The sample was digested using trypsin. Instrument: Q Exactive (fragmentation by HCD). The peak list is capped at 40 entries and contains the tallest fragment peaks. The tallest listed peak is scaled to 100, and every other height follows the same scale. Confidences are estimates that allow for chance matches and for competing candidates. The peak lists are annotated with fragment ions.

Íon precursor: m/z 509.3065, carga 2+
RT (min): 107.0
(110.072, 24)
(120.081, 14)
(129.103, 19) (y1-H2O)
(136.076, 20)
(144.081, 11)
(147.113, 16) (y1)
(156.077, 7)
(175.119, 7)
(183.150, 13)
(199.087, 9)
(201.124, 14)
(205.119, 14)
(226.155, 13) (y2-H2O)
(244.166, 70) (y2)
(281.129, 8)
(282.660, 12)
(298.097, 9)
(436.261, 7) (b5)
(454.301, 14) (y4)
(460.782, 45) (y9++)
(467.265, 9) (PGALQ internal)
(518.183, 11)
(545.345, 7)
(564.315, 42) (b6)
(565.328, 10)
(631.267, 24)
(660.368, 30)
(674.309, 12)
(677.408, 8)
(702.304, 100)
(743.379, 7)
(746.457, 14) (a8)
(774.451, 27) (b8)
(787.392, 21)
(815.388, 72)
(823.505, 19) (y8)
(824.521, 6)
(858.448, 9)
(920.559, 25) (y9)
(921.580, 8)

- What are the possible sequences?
  PPGALQPLPK (secure)

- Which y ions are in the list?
  y1, y2, y4, y8 and y9.

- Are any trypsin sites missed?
  No site was missed.

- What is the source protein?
  Muscleblind-like 3 isoform 1 (MBNL3, A3F965, Gallus gallus), residues 262 to 271 (shared; other genes: 1).